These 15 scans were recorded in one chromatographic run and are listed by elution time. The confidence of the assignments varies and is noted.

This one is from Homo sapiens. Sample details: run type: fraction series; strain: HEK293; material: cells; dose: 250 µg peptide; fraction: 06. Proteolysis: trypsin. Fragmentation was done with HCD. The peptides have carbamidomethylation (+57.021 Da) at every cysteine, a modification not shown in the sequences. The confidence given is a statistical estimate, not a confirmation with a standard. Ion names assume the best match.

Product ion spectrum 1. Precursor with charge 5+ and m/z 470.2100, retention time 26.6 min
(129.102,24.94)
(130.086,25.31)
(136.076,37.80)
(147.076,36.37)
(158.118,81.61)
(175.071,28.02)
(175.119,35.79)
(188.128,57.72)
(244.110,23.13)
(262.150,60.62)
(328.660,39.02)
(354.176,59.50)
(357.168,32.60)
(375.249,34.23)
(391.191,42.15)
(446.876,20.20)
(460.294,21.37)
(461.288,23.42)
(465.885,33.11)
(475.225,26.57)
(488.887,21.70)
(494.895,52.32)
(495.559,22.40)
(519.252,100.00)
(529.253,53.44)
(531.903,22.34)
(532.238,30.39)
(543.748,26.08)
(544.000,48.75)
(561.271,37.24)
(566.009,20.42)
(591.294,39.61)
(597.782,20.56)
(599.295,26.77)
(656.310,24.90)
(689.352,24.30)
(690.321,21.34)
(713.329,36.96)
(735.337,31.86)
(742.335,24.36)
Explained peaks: 136.076 = immonium Y | 147.076 = a2 | 175.071 = b2 | 175.119 = y1 | 262.150 = y2 | 328.660 = y5²⁺ | 357.168 = y6²⁺ | 391.191 = y3 | 446.876 = y13³⁺ | 465.885 = y14³⁺ | 475.225 = b5 | 494.895 = y15³⁺ | 519.252 = y4 | 529.253 = y10²⁺ | 597.782 = y11²⁺ | 656.310 = y5 | 713.329 = y6 | 735.337 = b7
Match: SSSRGPYESGSGHSSGLGHQESR isolated at M+1, highly likely, 90%
Modified residues: none
Bonds covered: 14 of 22
Measured neutral mass: 2346.014 Da (M+1 peak)

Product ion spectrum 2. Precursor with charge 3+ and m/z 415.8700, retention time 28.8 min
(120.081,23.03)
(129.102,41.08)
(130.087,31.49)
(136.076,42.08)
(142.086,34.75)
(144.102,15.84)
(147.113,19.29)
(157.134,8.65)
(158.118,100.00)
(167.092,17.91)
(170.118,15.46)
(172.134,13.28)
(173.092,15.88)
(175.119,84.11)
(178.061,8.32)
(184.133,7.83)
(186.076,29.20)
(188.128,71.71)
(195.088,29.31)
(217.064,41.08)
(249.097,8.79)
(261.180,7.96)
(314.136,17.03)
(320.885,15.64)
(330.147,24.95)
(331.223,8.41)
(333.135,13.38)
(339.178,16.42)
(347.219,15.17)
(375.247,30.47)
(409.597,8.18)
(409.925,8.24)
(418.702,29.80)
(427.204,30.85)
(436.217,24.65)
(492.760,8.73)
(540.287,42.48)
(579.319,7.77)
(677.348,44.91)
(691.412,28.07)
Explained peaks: 175.119 = y1 | 339.178 = y5²⁺ | 427.204 = y3 | 436.217 = y7²⁺ | 492.760 = y8²⁺ | 540.287 = y4 | 677.348 = y5
Match: [Carbamyl]-M[Oxidation]AIGHHIHDR, highly likely, 90%
Modified residues: carbamylation on the N-terminus and oxidation on M1
Bonds covered: 6 of 9
Measured neutral mass: 1244.588 Da

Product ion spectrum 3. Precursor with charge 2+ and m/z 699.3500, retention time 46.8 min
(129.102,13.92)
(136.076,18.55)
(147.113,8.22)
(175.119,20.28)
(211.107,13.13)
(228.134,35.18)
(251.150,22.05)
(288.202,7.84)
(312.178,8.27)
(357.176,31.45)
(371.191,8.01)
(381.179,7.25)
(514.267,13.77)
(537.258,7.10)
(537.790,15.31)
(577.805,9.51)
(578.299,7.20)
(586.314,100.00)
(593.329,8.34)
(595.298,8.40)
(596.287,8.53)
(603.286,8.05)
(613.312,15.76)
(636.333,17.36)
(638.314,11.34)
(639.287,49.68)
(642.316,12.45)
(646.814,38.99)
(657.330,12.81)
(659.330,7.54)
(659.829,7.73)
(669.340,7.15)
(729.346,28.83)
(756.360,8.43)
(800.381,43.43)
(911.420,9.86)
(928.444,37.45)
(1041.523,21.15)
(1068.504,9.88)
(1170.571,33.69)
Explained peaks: 175.119 = y1 | 211.107 = b2-NH3 | 228.134 = b2 | 312.178 = y2 | 357.176 = b3 | 371.191 = internal-QEL | 603.286 = b11-H2O²⁺ | 642.316 = y5 | 729.346 = y6 | 800.381 = y7 | 911.420 = y8-NH3 | 928.444 = y8 | 1041.523 = y9 | 1068.504 = b10-H2O | 1170.571 = y10
Match: VQELQASMAQHR, almost certain, 99%
Modified residues: none
Bonds covered: 8 of 11
Measured neutral mass: 1396.685 Da

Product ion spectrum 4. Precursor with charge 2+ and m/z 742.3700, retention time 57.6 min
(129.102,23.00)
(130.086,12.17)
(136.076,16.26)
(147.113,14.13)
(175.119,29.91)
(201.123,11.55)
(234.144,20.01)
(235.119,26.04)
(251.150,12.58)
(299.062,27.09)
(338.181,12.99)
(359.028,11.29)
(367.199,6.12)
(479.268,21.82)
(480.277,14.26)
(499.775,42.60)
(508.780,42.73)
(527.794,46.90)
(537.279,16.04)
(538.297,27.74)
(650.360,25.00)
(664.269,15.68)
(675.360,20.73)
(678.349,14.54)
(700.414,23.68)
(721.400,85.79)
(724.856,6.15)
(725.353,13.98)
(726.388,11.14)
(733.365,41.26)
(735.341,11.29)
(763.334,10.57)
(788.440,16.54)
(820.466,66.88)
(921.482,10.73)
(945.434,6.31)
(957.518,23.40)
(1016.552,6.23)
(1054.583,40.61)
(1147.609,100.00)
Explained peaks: 136.076 = immonium Y | 175.119 = y1 | 235.119 = internal-PH | 479.268 = y8²⁺ | 527.794 = y9²⁺ | 537.279 = y4 | 650.360 = y5 | 664.269 = b6 | 721.400 = y6 | 733.365 = parent-H2O²⁺ | 735.341 = a7 | 763.334 = b7 | 820.466 = y7 | 957.518 = y8 | 1054.583 = y9
Match: QADN[Deamidated]PHVALYQAR, more likely than not, 70%; else Q[Deamidated]ADNPHVALYQAR, less likely, 20%
Measured neutral mass: 1482.725 Da

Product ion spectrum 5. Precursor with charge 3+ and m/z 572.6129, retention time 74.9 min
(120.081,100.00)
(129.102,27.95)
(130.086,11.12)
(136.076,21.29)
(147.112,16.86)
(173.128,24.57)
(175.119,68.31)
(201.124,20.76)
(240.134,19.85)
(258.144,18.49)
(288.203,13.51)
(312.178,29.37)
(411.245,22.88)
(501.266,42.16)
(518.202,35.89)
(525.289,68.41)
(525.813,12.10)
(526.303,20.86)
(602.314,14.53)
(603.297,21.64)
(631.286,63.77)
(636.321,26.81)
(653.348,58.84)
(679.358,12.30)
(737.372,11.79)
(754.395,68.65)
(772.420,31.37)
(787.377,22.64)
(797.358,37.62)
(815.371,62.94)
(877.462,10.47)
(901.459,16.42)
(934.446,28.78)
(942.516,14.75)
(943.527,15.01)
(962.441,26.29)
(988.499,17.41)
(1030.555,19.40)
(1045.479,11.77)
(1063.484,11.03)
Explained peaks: 120.081 = immonium F | 175.119 = y1 | 312.178 = y2 | 411.245 = y3 | 518.202 = b4 | 525.289 = y4 | 631.286 = b5 | 636.321 = y5-NH3 | 653.348 = y5 | 737.372 = y6-NH3 | 754.395 = y6 | 787.377 = a7 | 797.358 = b7-H2O | 815.371 = b7 | 901.459 = y7 | 934.446 = a8 | 962.441 = b8 | 988.499 = y8 | 1045.479 = b9-H2O | 1063.484 = b9
Match: MDRDLPSFTQNVHR, almost certain, 99%
Modified residues: none
Bonds covered: 10 of 13
Measured neutral mass: 1714.817 Da

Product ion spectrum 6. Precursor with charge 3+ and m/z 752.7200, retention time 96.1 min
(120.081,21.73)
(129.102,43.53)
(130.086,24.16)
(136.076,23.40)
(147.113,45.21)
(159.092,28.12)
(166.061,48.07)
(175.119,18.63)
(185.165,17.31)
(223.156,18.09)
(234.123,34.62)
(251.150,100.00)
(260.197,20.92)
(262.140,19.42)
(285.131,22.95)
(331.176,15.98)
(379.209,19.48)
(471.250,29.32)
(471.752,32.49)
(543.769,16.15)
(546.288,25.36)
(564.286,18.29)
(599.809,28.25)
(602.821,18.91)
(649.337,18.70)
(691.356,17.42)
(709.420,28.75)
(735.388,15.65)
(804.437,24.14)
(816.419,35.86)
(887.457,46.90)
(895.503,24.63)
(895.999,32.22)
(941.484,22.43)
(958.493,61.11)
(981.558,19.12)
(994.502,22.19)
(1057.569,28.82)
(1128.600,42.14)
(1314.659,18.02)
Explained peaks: 129.102 = y1-H2O | 130.086 = y1-NH3 | 147.113 = y1 | 159.092 = immonium W | 223.156 = a2 | 251.150 = b2 | 262.140 = y2 | 379.209 = b3 | 471.250 = b8²⁺ | 471.752 = b8²⁺ isotope | 546.288 = y5 | 564.286 = b9²⁺ | 599.809 = b10²⁺ | 649.337 = b11²⁺ | 691.356 = b6 | 804.437 = b7 | 816.419 = y8 | 887.457 = y9 | 958.493 = y10 | 994.502 = y19-NH3²⁺ | 1057.569 = y11 | 1128.600 = y12
Match: IHQNTPLHWAVAAGNVNAVDK isolated at M+1, highly likely, 90%
Modified residues: none
Bonds covered: 13 of 20
Measured neutral mass: 2255.138 Da (M+1 peak)

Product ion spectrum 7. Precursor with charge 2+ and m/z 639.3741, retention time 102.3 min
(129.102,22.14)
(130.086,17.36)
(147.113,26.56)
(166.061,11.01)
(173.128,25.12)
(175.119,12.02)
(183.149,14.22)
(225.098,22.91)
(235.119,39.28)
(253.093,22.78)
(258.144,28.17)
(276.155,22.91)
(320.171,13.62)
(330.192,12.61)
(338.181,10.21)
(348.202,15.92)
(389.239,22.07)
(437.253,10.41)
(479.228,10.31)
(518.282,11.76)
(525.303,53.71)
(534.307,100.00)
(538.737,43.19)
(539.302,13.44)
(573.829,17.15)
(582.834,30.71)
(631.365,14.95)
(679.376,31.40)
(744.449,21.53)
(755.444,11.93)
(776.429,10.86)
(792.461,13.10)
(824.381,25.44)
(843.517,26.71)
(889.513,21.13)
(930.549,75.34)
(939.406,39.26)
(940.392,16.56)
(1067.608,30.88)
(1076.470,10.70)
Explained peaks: 129.102 = y1-H2O | 130.086 = y1-NH3 | 147.113 = y1 | 183.149 = a2 | 225.098 = internal-HS | 235.119 = internal-PH | 258.144 = y2-H2O | 276.155 = y2 | 330.192 = b3-H2O | 348.202 = b3 | 389.239 = y3 | 437.253 = internal-HSVL | 518.282 = y4 | 525.303 = y9-H2O²⁺ | 534.307 = b5 | 573.829 = y10-H2O²⁺ | 582.834 = y10²⁺ | 631.365 = y5 | 744.449 = y6 | 843.517 = y7 | 889.513 = b8 | 930.549 = y8 | 1067.608 = y9
Match: LPHSVLLEIQ[Deamidated]K, almost certain, 99%
Modified residues: deamidation on Q10
Bonds covered: 10 of 10
Measured neutral mass: 1276.734 Da

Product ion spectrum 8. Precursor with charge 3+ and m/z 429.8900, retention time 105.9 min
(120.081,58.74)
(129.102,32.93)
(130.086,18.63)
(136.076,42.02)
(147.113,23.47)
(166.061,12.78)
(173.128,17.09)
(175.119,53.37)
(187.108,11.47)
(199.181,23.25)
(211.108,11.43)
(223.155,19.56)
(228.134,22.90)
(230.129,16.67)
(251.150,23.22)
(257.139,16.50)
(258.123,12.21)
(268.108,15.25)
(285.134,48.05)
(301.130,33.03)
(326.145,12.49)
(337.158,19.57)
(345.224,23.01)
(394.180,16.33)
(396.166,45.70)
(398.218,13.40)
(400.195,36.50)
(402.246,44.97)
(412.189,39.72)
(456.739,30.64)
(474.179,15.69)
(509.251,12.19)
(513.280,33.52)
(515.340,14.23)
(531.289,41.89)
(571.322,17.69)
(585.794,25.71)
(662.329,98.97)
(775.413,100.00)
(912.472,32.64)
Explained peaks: 120.081 = immonium F | 175.119 = y1 | 211.108 = b2-NH3 | 223.155 = internal-HL-CO | 228.134 = b2 | 251.150 = internal-HL | 257.139 = y4-H2O²⁺ | 285.134 = internal-FH | 398.218 = internal-FHL | 402.246 = y3 | 456.739 = y7²⁺ | 513.280 = y4-H2O | 531.289 = y4 | 585.794 = y9-NH3²⁺ | 662.329 = y5 | 775.413 = y6 | 912.472 = y7
Match: VQFHLMELNR isolated at M+1, highly likely, 90%
Modified residues: none
Bonds covered: 7 of 9
Measured neutral mass: 1286.648 Da (M+1 peak)

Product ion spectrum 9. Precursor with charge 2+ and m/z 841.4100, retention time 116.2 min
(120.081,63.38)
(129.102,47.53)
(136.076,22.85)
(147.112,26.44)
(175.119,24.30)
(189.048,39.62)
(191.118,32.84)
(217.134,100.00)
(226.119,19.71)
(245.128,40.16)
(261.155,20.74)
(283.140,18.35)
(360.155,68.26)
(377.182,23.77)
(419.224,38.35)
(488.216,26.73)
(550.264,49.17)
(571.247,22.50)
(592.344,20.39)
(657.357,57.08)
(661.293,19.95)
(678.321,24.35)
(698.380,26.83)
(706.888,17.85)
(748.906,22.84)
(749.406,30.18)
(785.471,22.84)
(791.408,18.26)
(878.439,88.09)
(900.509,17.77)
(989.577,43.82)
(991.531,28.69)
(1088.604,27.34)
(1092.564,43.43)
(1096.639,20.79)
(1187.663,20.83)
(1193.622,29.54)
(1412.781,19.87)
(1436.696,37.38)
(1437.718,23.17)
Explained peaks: 120.081 = immonium F | 129.102 = y1-H2O | 147.112 = y1 | 217.134 = a2 | 245.128 = b2 | 261.155 = y2 | 360.155 = b3 | 419.224 = y4 | 488.216 = b4 | 550.264 = y5 | 571.247 = b5-H2O | 661.293 = y6-NH3 | 678.321 = y6 | 791.408 = y7 | 878.439 = y8 | 991.531 = y9 | 1092.564 = y10 | 1193.622 = y11 | 1436.696 = y13
Match: PFDQTTISLQMGTNK isolated at M+1, highly likely, 90%
Modified residues: none
Bonds covered: 12 of 14
Measured neutral mass: 1680.805 Da (M+1 peak)

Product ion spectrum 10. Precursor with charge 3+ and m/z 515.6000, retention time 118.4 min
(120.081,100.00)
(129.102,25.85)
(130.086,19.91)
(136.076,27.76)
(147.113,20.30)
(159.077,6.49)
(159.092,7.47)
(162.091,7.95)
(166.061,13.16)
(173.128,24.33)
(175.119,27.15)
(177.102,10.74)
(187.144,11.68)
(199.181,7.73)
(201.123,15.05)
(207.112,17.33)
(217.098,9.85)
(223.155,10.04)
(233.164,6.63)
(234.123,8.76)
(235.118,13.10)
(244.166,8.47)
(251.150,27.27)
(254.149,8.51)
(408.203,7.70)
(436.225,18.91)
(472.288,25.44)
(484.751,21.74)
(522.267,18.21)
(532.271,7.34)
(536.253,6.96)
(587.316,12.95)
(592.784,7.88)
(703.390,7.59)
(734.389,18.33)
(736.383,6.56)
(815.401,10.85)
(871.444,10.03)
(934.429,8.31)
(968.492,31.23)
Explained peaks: 120.081 = immonium F | 159.077 = internal-SA | 173.128 = internal-SL-CO | 175.119 = y1 | 201.123 = internal-SL | 207.112 = a2 | 217.098 = b2-H2O | 235.118 = internal-PH | 436.225 = y7²⁺ | 472.288 = y4 | 484.751 = y8²⁺ | 587.316 = y5 | 734.389 = y6 | 871.444 = y7 | 968.492 = y8
Match: FSASLAPHFN[Deamidated]SLPR, highly likely, 90%
Modified residues: deamidation on N10
Bonds covered: 6 of 13
Measured neutral mass: 1543.778 Da

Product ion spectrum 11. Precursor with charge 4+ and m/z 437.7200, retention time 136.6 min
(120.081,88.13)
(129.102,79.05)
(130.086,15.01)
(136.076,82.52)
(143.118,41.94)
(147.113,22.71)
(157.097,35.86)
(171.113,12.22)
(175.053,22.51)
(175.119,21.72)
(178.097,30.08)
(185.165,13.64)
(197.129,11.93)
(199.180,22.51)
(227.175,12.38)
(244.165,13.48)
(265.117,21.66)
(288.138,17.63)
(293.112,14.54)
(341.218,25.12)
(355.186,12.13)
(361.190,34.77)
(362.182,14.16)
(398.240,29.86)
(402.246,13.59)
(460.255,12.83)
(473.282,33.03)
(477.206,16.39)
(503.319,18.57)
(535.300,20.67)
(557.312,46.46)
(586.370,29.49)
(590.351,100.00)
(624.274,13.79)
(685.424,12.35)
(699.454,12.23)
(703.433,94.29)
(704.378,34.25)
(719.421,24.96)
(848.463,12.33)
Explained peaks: 120.081 = immonium F | 129.102 = y1-H2O | 130.086 = y1-NH3 | 136.076 = immonium Y | 147.113 = y1 | 171.113 = y3²⁺ | 244.165 = y2 | 341.218 = y3 | 398.240 = y4 | 535.300 = y5 | 624.274 = b5 | 719.421 = y7 | 848.463 = y8
Match: [Acetyl]-DGVYFLYEALHGPPK, almost certain, 99%
Modified residues: acetylation on the N-terminus
Bonds covered: 8 of 14
Measured neutral mass: 1746.851 Da

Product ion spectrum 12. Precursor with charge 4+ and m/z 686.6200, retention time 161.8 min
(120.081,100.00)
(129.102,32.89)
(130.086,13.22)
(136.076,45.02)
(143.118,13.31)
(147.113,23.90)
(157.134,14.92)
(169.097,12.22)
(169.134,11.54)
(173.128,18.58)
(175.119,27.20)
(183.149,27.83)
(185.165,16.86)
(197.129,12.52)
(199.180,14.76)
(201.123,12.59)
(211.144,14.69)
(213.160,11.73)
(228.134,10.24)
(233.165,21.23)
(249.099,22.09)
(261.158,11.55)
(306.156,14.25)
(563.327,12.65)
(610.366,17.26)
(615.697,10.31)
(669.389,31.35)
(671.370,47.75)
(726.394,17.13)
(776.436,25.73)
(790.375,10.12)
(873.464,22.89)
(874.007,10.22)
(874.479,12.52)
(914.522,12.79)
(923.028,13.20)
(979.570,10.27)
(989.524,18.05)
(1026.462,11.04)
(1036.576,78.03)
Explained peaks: 120.081 = immonium F | 136.076 = immonium Y | 157.134 = a2 | 169.097 = internal-AP | 175.119 = y1 | 183.149 = internal-PL-CO | 211.144 = internal-PL | 306.156 = internal-PAH | 563.327 = b5 | 610.366 = y5 | 671.370 = y12²⁺ | 726.394 = b6 | 776.436 = y14²⁺ | 873.464 = b7 | 1036.576 = y9
Match: ALLHQYFFTAPLPAHPSELPIPQR, highly likely, 90%
Modified residues: none
Bonds covered: 8 of 23
Measured neutral mass: 2742.451 Da

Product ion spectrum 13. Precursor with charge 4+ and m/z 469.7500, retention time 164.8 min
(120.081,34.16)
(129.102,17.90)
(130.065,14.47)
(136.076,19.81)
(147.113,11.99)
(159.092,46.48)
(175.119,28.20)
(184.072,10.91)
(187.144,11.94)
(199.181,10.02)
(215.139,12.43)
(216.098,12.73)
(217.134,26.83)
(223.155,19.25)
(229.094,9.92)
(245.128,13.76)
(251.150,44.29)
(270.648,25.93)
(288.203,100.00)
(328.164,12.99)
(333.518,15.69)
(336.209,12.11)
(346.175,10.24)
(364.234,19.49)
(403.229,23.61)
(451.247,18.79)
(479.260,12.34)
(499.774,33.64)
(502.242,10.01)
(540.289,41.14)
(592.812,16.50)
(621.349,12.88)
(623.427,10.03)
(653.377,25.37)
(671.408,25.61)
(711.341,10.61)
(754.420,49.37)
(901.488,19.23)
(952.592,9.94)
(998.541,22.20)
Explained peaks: 120.081 = immonium F | 159.092 = immonium W | 175.119 = y1 | 187.144 = internal-TI-CO | 215.139 = internal-TI | 217.134 = internal-PF-CO | 223.155 = internal-LH-CO | 245.128 = internal-PF | 251.150 = internal-LH | 270.648 = y4²⁺ | 288.203 = y2 | 328.164 = internal-PFT-H2O | 333.518 = y8³⁺ | 346.175 = internal-PFT | 364.234 = internal-LHL | 403.229 = y3 | 451.247 = y7²⁺ | 479.260 = internal-IHDL | 499.774 = y8²⁺ | 540.289 = y4 | 592.812 = y9²⁺ | 653.377 = y5 | 711.341 = internal-PFTIHD | 754.420 = y6 | 901.488 = y7 | 998.541 = y8
Match: NN[Deamidated]VLHLWPFTIHDLR, more likely than not, 65%; else N[Deamidated]NVLHLWPFTIHDLR, less likely, 20%; else NNVLHLWPFTIHDLR isolated at M+1, less likely, 10%
Measured neutral mass: 1874.971 Da

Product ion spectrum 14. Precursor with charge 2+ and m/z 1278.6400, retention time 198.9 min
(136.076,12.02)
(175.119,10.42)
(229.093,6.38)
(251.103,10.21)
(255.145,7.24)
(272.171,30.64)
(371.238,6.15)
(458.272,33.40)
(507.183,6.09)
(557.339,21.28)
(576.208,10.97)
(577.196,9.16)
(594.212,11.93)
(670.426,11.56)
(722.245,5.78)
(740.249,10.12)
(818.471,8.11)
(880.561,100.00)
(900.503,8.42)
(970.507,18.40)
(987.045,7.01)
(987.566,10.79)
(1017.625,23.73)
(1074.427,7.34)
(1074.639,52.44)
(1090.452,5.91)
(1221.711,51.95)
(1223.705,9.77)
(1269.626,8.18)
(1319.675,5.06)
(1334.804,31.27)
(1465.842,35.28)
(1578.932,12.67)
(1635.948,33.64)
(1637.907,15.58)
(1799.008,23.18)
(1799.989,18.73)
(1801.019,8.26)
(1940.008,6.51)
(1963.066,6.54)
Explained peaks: 136.076 = immonium Y | 175.119 = y1 | 229.093 = internal-NN | 251.103 = a2 | 255.145 = y2-NH3 | 272.171 = y2 | 371.238 = y3 | 458.272 = y4 | 507.183 = b4 | 557.339 = y5 | 576.208 = b5-H2O | 577.196 = b5-NH3 | 594.212 = b5 | 670.426 = y6 | 740.249 = b6-NH3 | 818.471 = y15²⁺ | 880.561 = y8 | 1017.625 = y9 | 1074.639 = y10 | 1090.452 = b9 | 1221.711 = y11 | 1269.626 = parent-NH3²⁺ | 1334.804 = y12 | 1465.842 = y13 | 1578.932 = y14 | 1635.948 = y15 | 1799.008 = y16
Match: DYNNSYYGLMLFGHPLLVSVPR isolated at M+1, highly likely, 90%
Modified residues: none
Bonds covered: 17 of 21
Measured neutral mass: 2555.265 Da (M+1 peak)

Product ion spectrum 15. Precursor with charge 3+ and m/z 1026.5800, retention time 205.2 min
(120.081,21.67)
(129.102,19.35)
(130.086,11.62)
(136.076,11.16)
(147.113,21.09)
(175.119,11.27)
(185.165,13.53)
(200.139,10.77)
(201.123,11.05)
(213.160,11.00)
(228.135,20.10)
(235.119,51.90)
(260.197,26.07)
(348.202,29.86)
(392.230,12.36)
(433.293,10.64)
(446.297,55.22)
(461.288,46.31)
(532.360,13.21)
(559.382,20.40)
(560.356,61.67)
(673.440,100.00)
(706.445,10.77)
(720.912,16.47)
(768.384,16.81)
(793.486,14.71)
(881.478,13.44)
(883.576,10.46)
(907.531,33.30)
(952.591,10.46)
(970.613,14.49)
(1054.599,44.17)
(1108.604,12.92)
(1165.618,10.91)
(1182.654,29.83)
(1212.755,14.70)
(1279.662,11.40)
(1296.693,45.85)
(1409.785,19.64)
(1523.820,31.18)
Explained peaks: 120.081 = immonium F | 129.102 = y1-H2O | 130.086 = y1-NH3 | 147.113 = y1 | 185.165 = a2 | 200.139 = internal-NL-CO | 201.123 = internal-LS | 213.160 = b2 | 228.135 = internal-NL | 235.119 = internal-PH | 260.197 = y2 | 348.202 = internal-LPH | 446.297 = y4 | 461.288 = internal-LPHL | 532.360 = a5 | 559.382 = y5 | 560.356 = b5 | 673.440 = b6 | 706.445 = y6 | 720.912 = b13²⁺ | 793.486 = y7 | 883.576 = b8 | 907.531 = y8 | 952.591 = b9-H2O | 970.613 = b9 | 1054.599 = y9 | 1165.618 = y10-NH3 | 1182.654 = y10 | 1279.662 = y11-NH3 | 1296.693 = y11 | 1409.785 = y12 | 1523.820 = y13
Match: VLPHLIPLSIENNLNLNQFNSFISVIK isolated at M+1, highly likely, 90%
Modified residues: none
Bonds covered: 18 of 26
Measured neutral mass: 3076.718 Da (M+1 peak)